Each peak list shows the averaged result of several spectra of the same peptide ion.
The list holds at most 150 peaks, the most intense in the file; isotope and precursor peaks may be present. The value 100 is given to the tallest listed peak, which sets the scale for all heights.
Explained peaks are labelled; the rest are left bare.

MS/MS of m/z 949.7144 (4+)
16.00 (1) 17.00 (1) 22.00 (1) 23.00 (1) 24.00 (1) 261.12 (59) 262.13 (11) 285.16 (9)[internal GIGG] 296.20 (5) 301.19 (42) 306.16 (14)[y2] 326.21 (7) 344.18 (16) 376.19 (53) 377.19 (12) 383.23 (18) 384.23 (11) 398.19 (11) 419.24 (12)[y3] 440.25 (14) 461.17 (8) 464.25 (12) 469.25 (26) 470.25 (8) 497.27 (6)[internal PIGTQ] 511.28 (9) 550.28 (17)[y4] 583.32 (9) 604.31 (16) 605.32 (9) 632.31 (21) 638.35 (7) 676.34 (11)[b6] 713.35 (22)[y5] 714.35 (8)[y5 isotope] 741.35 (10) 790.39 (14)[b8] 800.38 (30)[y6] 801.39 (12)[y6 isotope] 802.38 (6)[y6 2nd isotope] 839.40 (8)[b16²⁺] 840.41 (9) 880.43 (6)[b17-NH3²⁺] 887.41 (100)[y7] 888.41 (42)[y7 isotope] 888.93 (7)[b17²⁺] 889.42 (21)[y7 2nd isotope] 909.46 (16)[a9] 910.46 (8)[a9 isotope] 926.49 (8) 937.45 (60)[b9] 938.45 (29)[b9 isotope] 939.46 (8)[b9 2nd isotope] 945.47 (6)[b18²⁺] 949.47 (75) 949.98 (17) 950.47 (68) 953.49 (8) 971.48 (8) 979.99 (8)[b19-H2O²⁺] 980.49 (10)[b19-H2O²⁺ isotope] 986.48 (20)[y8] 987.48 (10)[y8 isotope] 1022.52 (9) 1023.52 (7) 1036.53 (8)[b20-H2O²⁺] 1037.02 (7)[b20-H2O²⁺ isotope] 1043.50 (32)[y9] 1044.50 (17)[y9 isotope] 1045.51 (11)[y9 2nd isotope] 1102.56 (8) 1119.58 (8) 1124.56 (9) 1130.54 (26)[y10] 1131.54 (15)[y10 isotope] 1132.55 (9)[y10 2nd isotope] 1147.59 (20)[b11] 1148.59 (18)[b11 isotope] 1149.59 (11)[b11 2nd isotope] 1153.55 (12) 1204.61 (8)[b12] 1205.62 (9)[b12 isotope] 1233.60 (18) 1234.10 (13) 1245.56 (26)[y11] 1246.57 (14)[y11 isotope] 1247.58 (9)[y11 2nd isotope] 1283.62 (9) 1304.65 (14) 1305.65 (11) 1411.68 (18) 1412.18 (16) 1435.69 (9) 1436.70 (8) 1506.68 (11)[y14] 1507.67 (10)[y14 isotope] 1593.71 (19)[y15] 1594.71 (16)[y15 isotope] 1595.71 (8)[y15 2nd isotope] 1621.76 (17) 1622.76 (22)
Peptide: GRYEGIGGFPIGTQEDVLSLISGGFDSGVSSYMLMR (confidence 0.99)
Modified residues: none
Molecular formula: C167H259N43O54S2
Monoisotopic mass: 3794.8284 Da
Explained intensity: 51%
Backbone bonds with an ion: 20 of 35
Source protein: tRNA sulfurtransferase (thiI, P77718)
Residues: 164-199
Organism: Escherichia coli
Order not fixed by the main ion series: G1-I6, P10-I11, T13-D16, S19-I21, G23-F25, M35-R36

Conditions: Organism(s): Escherichia coli. Fragmentation: HCD.